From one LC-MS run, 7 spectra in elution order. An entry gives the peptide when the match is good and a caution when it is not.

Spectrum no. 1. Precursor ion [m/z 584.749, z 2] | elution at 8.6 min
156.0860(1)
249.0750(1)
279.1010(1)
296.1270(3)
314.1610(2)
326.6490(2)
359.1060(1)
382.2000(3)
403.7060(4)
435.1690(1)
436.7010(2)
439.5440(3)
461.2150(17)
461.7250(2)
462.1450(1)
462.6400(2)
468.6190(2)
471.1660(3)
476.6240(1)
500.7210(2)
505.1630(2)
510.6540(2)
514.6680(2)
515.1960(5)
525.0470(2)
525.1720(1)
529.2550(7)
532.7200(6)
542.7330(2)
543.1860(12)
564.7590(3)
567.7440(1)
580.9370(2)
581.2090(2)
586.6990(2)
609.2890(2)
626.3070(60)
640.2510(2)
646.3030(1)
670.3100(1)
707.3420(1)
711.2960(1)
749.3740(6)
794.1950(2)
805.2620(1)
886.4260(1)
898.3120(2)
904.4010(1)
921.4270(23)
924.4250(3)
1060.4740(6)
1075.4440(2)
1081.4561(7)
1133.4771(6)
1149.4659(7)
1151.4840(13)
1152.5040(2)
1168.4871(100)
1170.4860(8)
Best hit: unassigned
Observed mass: 1167.483 Da

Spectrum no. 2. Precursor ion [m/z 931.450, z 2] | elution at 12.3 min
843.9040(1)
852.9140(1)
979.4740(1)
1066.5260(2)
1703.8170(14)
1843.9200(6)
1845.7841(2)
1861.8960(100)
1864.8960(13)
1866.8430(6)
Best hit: not identified
Observed mass: 1860.885 Da

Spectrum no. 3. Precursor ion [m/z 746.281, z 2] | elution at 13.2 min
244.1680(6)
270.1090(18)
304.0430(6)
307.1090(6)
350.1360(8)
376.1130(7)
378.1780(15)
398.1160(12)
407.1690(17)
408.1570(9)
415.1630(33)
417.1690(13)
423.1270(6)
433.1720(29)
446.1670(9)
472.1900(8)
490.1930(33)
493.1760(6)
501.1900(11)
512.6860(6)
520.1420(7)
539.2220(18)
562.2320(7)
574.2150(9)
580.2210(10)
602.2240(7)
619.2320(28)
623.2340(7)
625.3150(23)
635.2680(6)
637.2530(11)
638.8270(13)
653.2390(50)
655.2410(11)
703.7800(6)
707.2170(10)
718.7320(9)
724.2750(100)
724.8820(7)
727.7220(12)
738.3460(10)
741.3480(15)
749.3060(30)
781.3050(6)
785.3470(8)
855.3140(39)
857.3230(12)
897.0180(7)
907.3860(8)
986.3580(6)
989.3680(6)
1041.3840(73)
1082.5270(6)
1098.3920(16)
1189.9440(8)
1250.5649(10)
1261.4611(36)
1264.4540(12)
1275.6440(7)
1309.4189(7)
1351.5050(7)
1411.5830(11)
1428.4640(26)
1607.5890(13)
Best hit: [+57.0215]-ETYGEMADC[+57.0215]C[+57.0215]AK (0.40) or E[+57.0215]TYGEMADC[+57.0215]C[+57.0215]AK (0.30) or other (0.30)
Observed mass: 1490.547 Da
Interpreted peaks, assuming the first:
244.1680(6) "unknown"
270.1090(18) "b2-18"
304.0430(6) "unknown"
307.1090(6) "unknown"
350.1360(8) "int. YGE"
376.1130(7) "unknown"
378.1780(15) "y3"
398.1160(12) "unknown"
407.1690(17) "unknown"
408.1570(9) "unknown"
415.1630(33) "unknown"
417.1690(13) "unknown"
423.1270(6) "unknown"
433.1720(29) "b3-18"
446.1670(9) "unknown"
472.1900(8) "unknown"
490.1930(33) "b4-18"
493.1760(6) "unknown"
501.1900(11) "unknown"
512.6860(6) "y9-17(2+)"
520.1420(7) "unknown"
539.2220(18) "unknown"
562.2320(7) "unknown"
574.2150(9) "unknown"
580.2210(10) "unknown"
602.2240(7) "unknown"
619.2320(28) "b5-18"
623.2340(7) "unknown"
625.3150(23) "unknown"
635.2680(6) "unknown"
637.2530(11) "b5"
638.8270(13) "unknown"
653.2390(50) "y5"
655.2410(11) "unknown"
703.7800(6) "unknown"
707.2170(10) "unknown"
718.7320(9) "unknown"
724.2750(100) "y6"
724.8820(7) "unknown"
727.7220(12) "unknown"
738.3460(10) "unknown"
741.3480(15) "unknown"
749.3060(30) "unknown"
781.3050(6) "unknown"
785.3470(8) "unknown"
855.3140(39) "y7"
857.3230(12) "unknown"
897.0180(7) "unknown"
907.3860(8) "unknown"
986.3580(6) "unknown"
989.3680(6) "unknown"
1041.3840(73) "y9"
1082.5270(6) "unknown"
1098.3920(16) "unknown"
1189.9440(8) "unknown"
1250.5649(10) "unknown"
1261.4611(36) "unknown"
1264.4540(12) "unknown"
1275.6440(7) "unknown"
1309.4189(7) "unknown"
1351.5050(7) "unknown"
1411.5830(11) "unknown"
1428.4640(26) "unknown"
1607.5890(13) "unknown"

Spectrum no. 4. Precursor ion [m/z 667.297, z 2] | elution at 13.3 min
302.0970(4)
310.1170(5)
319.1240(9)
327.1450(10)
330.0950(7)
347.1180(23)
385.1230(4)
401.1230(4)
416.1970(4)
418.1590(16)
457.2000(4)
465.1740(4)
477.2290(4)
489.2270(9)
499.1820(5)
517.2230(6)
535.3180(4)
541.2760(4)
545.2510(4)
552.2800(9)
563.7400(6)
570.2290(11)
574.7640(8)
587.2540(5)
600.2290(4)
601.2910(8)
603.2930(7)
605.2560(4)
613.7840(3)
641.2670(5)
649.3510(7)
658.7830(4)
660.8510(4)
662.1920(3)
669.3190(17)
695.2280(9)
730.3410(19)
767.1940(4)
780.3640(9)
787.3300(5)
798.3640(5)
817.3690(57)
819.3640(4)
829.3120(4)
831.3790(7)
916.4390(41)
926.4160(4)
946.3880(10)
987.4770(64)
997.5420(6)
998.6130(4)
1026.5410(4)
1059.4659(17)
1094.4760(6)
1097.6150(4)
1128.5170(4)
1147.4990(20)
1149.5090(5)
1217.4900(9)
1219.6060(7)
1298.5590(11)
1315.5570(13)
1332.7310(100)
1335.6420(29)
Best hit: WC[+57.0215]AVSEH[+15.9949]EATK (0.45) or other (0.55)
Observed mass: 1332.579 Da
Interpreted peaks:
302.0970(4) "unknown"
310.1170(5) "unknown"
319.1240(9) "a2"
327.1450(10) "unknown"
330.0950(7) "unknown"
347.1180(23) "b2"
385.1230(4) "unknown"
401.1230(4) "unknown"
416.1970(4) "unknown"
418.1590(16) "b3"
457.2000(4) "unknown"
465.1740(4) "unknown"
477.2290(4) "unknown"
489.2270(9) "a4"
499.1820(5) "int. SEH[+15.9949]E"
517.2230(6) "b4"
535.3180(4) "unknown"
541.2760(4) "unknown"
545.2510(4) "unknown"
552.2800(9) "unknown"
563.7400(6) "unknown"
570.2290(11) "unknown"
574.7640(8) "unknown"
587.2540(5) "unknown"
600.2290(4) "unknown"
601.2910(8) "y5"
603.2930(7) "unknown"
605.2560(4) "unknown"
613.7840(3) "unknown"
641.2670(5) "unknown"
649.3510(7) "unknown"
658.7830(4) "p-17(2+)"
660.8510(4) "unknown"
662.1920(3) "unknown"
669.3190(17) "unknown"
695.2280(9) "unknown"
730.3410(19) "y6"
767.1940(4) "unknown"
780.3640(9) "unknown"
787.3300(5) "unknown"
798.3640(5) "unknown"
817.3690(57) "y7"
819.3640(4) "unknown"
829.3120(4) "unknown"
831.3790(7) "unknown"
916.4390(41) "y8"
926.4160(4) "unknown"
946.3880(10) "unknown"
987.4770(64) "y9"
997.5420(6) "unknown"
998.6130(4) "unknown"
1026.5410(4) "unknown"
1059.4659(17) "unknown"
1094.4760(6) "unknown"
1097.6150(4) "unknown"
1128.5170(4) "unknown"
1147.4990(20) "y10"
1149.5090(5) "unknown"
1217.4900(9) "unknown"
1219.6060(7) "unknown"
1298.5590(11) "unknown"
1315.5570(13) "unknown"
1332.7310(100) "unknown"
1335.6420(29) "unknown"

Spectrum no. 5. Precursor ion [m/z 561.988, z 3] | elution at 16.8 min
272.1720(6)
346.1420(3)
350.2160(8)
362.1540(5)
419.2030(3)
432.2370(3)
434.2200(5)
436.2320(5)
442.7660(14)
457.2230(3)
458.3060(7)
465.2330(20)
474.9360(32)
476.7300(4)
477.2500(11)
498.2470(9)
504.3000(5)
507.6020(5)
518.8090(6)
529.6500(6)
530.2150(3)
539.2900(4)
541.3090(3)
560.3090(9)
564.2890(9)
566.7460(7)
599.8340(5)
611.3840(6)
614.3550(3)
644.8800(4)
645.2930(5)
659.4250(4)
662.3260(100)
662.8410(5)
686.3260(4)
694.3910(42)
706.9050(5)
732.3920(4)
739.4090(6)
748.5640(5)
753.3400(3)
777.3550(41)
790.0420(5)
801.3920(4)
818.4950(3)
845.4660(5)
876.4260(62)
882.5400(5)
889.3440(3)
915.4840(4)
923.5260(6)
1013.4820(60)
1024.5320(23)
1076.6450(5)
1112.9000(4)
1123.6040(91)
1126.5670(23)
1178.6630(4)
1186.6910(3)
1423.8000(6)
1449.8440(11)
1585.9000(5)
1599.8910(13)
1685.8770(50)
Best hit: PHSGVVALTKPVPEPR (0.25) or other (0.75)
Observed mass: 1682.942 Da
Interpreted peaks:
272.1720(6) "y2"
346.1420(3) "unknown"
350.2160(8) "unknown"
362.1540(5) "unknown"
419.2030(3) "unknown"
432.2370(3) "unknown"
434.2200(5) "unknown"
436.2320(5) "unknown"
442.7660(14) "unknown"
457.2230(3) "unknown"
458.3060(7) "unknown"
465.2330(20) "unknown"
474.9360(32) "unknown"
476.7300(4) "unknown"
477.2500(11) "unknown"
498.2470(9) "unknown"
504.3000(5) "unknown"
507.6020(5) "unknown"
518.8090(6) "y9(2+)"
529.6500(6) "unknown"
530.2150(3) "unknown"
539.2900(4) "unknown"
541.3090(3) "unknown"
560.3090(9) "unknown"
564.2890(9) "unknown"
566.7460(7) "unknown"
599.8340(5) "unknown"
611.3840(6) "unknown"
614.3550(3) "unknown"
644.8800(4) "y12-17(2+)"
645.2930(5) "unknown"
659.4250(4) "unknown"
662.3260(100) "unknown"
662.8410(5) "unknown"
686.3260(4) "unknown"
694.3910(42) "y6"
706.9050(5) "b14(2+)"
732.3920(4) "unknown"
739.4090(6) "unknown"
748.5640(5) "unknown"
753.3400(3) "unknown"
777.3550(41) "unknown"
790.0420(5) "unknown"
801.3920(4) "unknown"
818.4950(3) "unknown"
845.4660(5) "unknown"
876.4260(62) "unknown"
882.5400(5) "unknown"
889.3440(3) "unknown"
915.4840(4) "unknown"
923.5260(6) "y8"
1013.4820(60) "unknown"
1024.5320(23) "unknown"
1076.6450(5) "unknown"
1112.9000(4) "unknown"
1123.6040(91) "unknown"
1126.5670(23) "unknown"
1178.6630(4) "unknown"
1186.6910(3) "b12"
1423.8000(6) "unknown"
1449.8440(11) "y14"
1585.9000(5) "unknown"
1599.8910(13) "unknown"
1685.8770(50) "unknown"

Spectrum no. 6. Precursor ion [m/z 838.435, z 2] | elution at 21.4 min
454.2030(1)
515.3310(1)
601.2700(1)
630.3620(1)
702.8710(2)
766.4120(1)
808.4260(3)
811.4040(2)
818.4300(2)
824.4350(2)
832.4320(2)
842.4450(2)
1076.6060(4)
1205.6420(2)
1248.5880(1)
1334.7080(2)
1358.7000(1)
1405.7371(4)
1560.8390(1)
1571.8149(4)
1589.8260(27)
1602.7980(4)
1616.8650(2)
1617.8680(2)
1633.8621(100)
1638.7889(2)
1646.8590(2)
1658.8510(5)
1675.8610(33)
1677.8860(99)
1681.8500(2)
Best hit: NGVAQ[+0.9840]EPVHLDSPAIK (0.45) or N[+0.9840]GVAQEPVHLDSPAIK (0.40) or other (0.15)
Observed mass: 1674.855 Da
Interpreted peaks, assuming the first:
454.2030(1) "unknown"
515.3310(1) "unknown"
601.2700(1) "unknown"
630.3620(1) "unknown"
702.8710(2) "unknown"
766.4120(1) "unknown"
808.4260(3) "unknown"
811.4040(2) "unknown"
818.4300(2) "unknown"
824.4350(2) "unknown"
832.4320(2) "unknown"
842.4450(2) "unknown"
1076.6060(4) "y10"
1205.6420(2) "y11"
1248.5880(1) "b12"
1334.7080(2) "y12"
1358.7000(1) "unknown"
1405.7371(4) "y13"
1560.8390(1) "unknown"
1571.8149(4) "unknown"
1589.8260(27) "unknown"
1602.7980(4) "unknown"
1616.8650(2) "unknown"
1617.8680(2) "unknown"
1633.8621(100) "unknown"
1638.7889(2) "unknown"
1646.8590(2) "unknown"
1658.8510(5) "unknown"
1675.8610(33) "p"
1677.8860(99) "unknown"
1681.8500(2) "unknown"

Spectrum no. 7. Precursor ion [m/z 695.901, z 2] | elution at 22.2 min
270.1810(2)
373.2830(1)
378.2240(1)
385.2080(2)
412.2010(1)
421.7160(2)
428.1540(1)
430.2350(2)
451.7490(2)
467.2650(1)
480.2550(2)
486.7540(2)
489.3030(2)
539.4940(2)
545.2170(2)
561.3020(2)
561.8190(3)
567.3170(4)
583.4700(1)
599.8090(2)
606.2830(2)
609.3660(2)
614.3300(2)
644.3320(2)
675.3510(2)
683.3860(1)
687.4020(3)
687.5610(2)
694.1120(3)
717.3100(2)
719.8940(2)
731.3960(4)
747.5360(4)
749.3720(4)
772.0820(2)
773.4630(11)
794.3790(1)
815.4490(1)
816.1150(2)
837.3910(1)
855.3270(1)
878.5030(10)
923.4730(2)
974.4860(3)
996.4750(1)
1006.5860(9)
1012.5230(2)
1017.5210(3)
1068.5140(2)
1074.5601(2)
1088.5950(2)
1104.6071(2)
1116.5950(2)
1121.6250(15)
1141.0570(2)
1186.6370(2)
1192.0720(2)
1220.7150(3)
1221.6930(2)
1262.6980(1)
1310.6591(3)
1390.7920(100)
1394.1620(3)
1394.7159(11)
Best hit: [+57.0215]-LVDKFLEDVKK (0.50) or other (0.50)
Observed mass: 1389.787 Da
Interpreted peaks:
270.1810(2) "b2"
373.2830(1) "unknown"
378.2240(1) "b6-18(2+)"
385.2080(2) "b3"
412.2010(1) "unknown"
421.7160(2) "unknown"
428.1540(1) "unknown"
430.2350(2) "unknown"
451.7490(2) "b7(2+)"
467.2650(1) "unknown"
480.2550(2) "unknown"
486.7540(2) "unknown"
489.3030(2) "y4"
539.4940(2) "unknown"
545.2170(2) "unknown"
561.3020(2) "unknown"
561.8190(3) "unknown"
567.3170(4) "unknown"
583.4700(1) "unknown"
599.8090(2) "unknown"
606.2830(2) "unknown"
609.3660(2) "unknown"
614.3300(2) "b10-17(2+)"
644.3320(2) "unknown"
675.3510(2) "unknown"
683.3860(1) "unknown"
687.4020(3) "unknown"
687.5610(2) "unknown"
694.1120(3) "unknown"
717.3100(2) "unknown"
719.8940(2) "unknown"
731.3960(4) "unknown"
747.5360(4) "unknown"
749.3720(4) "unknown"
772.0820(2) "unknown"
773.4630(11) "b6"
794.3790(1) "unknown"
815.4490(1) "unknown"
816.1150(2) "unknown"
837.3910(1) "unknown"
855.3270(1) "unknown"
878.5030(10) "y7"
923.4730(2) "unknown"
974.4860(3) "unknown"
996.4750(1) "unknown"
1006.5860(9) "y8"
1012.5230(2) "unknown"
1017.5210(3) "b8"
1068.5140(2) "unknown"
1074.5601(2) "unknown"
1088.5950(2) "a9"
1104.6071(2) "y9-17"
1116.5950(2) "b9"
1121.6250(15) "y9"
1141.0570(2) "unknown"
1186.6370(2) "unknown"
1192.0720(2) "unknown"
1220.7150(3) "unknown"
1221.6930(2) "unknown"
1262.6980(1) "unknown"
1310.6591(3) "unknown"
1390.7920(100) "p"
1394.1620(3) "unknown"
1394.7159(11) "unknown"

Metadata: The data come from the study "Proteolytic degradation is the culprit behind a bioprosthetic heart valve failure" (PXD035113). Sample organism: Homo sapiens. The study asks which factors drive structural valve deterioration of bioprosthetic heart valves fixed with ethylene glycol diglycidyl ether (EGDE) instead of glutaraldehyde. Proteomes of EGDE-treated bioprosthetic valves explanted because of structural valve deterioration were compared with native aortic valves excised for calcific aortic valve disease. Leaflet tissue homogenised in T-PER with protease inhibitors, acetone precipitation, urea, DTT/iodoacetamide, trypsin digestion, C18 ZipTip desalting; nanoUHPLC C18 (Bruker Fifteen column), timsTOF Pro DDA-PASEF, positive mode. Peptides were produced with trypsin as the protease.